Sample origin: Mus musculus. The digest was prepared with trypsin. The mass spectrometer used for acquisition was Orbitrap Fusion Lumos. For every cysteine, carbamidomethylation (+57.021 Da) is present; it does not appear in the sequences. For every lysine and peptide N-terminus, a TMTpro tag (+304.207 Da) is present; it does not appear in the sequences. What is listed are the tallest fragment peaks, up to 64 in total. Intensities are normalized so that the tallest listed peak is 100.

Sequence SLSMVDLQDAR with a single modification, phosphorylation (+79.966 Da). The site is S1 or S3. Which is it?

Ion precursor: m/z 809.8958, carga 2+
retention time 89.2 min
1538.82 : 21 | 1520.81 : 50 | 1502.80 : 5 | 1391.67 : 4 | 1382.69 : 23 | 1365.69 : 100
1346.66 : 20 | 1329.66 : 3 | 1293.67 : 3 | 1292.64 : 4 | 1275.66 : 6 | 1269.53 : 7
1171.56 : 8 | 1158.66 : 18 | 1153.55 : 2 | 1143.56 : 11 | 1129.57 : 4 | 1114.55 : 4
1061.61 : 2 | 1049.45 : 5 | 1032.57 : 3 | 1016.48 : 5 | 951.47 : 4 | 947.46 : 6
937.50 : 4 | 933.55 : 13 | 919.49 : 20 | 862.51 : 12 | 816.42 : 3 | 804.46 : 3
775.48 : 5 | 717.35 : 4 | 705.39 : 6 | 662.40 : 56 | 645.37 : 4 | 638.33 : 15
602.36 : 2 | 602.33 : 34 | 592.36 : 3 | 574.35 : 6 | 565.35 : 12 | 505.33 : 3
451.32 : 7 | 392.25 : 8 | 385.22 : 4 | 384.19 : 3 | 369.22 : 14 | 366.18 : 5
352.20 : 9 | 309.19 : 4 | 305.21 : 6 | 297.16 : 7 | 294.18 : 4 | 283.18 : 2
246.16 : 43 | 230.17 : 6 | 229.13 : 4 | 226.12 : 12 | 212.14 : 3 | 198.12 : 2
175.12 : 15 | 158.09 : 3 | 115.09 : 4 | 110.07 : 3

b1 at 392.25 and b2 at 505.33 can be explained by S3 but not by S1. Position of the modification: S3. Written out: SLS[+79.9663]MVDLQDAR.

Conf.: 0.99
Explained peaks: 158.09 (y1-NH3); 175.12 (y1); 229.13 (y2-NH3); 246.16 (y2); 305.21 (tag ion); 392.25 (b1); 505.33 (b2); 574.35 (b3-H3PO4); 602.33 (y5); 705.39 (b4-H3PO4); 717.35 (y6); 804.46 (b5-H3PO4); 816.42 (y7); 919.49 (b6-H3PO4); 947.46 (y8); 1016.48 (y9-H3PO4); 1032.57 (b7-H3PO4); 1129.57 (y10-H3PO4); 1275.66 (b9-H3PO4)